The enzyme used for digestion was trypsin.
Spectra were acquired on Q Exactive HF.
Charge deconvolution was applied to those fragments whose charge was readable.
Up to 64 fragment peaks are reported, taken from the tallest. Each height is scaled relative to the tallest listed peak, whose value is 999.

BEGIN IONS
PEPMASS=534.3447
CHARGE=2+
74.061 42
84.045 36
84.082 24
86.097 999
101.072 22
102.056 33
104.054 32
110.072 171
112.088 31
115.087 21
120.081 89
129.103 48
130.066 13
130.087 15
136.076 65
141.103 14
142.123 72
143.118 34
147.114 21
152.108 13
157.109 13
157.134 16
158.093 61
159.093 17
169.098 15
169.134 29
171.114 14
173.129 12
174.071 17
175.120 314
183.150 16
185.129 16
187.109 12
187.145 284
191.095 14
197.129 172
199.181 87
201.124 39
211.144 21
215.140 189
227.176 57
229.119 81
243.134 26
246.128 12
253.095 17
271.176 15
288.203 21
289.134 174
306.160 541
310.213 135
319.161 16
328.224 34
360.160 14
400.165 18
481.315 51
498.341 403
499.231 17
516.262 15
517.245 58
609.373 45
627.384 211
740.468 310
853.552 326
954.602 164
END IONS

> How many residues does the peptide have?
Number of residues: 9.

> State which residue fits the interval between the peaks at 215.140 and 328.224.
The match is leucine or isoleucine (L/I): gap 113.084, residue mass 113.084.

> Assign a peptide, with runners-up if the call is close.
ITLLEPLLR
How sure: high, 99%

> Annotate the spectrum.
86.097: immonium L/I
498.341: y4
853.552: y7
175.120: y1
740.468: y6
187.145: a2
627.384: y5
215.140: b2
197.129: b2-H2O
954.602: y8
310.213: b3-H2O
199.181: LL-CO internal
158.093: y1-NH3
227.176: LL internal
481.315: y4-NH3
609.373: y5-H2O
74.061: immonium T
84.045: immonium E-H2O
328.224: b3
102.056: immonium E
112.088: immonium R-NH3
243.134: LE internal
288.203: y2
211.144: PL internal
183.150: PL-CO internal
271.176: y2-NH3
157.109: y1-H2O

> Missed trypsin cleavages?
None were missed.

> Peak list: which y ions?
y1, y2, y4, y5, y6, y7 and y8.

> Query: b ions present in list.
b2 and b3.